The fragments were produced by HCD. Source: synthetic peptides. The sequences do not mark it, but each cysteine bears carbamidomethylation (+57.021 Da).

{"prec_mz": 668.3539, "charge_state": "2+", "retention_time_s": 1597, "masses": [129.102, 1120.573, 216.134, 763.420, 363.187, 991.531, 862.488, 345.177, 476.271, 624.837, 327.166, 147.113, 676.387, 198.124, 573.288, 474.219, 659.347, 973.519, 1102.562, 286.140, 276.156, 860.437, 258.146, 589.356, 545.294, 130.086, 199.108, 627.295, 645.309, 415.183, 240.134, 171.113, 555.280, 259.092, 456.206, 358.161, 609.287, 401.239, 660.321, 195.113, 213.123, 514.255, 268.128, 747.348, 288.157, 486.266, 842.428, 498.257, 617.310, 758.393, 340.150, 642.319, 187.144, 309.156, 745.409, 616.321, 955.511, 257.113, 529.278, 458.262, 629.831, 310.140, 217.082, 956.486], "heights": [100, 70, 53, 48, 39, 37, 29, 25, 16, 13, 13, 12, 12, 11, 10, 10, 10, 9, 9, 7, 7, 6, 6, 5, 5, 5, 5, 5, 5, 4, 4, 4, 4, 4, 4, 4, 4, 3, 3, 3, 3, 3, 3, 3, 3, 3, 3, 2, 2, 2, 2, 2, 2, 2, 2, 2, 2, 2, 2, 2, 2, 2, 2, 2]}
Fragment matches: y1-H2O (129.102), y1-NH3 (130.086), y1 (147.113), b2-H2O (198.124), b2-NH3 (199.108), b2 (216.134), internal-SE (217.082), y2-H2O (258.146), internal-EE (259.092), y2 (276.156), internal-SSL (288.157), b3-H2O (327.166), internal-EEV-H2O (340.150), b3 (345.177), internal-EEV (358.161), y3 (363.187), internal-SSLI (401.239), b4-H2O (456.206), y4-H2O (458.262), b4 (474.219), y4 (476.271), a5 (545.294), b5-H2O (555.280), b5 (573.288), y5 (589.356), y11-NH3^2+ (616.321), y11^2+ (624.837), prec-H2O^2+ (659.347), b6 (660.321), y6 (676.387), y7-H2O (745.409), b7 (747.348), y7 (763.420), b8-H2O (842.428), b8 (860.437), y8 (862.488), b9-H2O (955.511), b9-NH3 (956.486), b9 (973.519), y9 (991.531), y10-H2O (1102.562), y10 (1120.573)
Matches:
1. SKEEVSSLISEK	99%
Elemental formula: C56H98N14O23; Mass error: +0.2 ppm; Share of listed intensity explained: 90%; Bonds covered: 11 of 11; Measured neutral mass: 1334.693 Da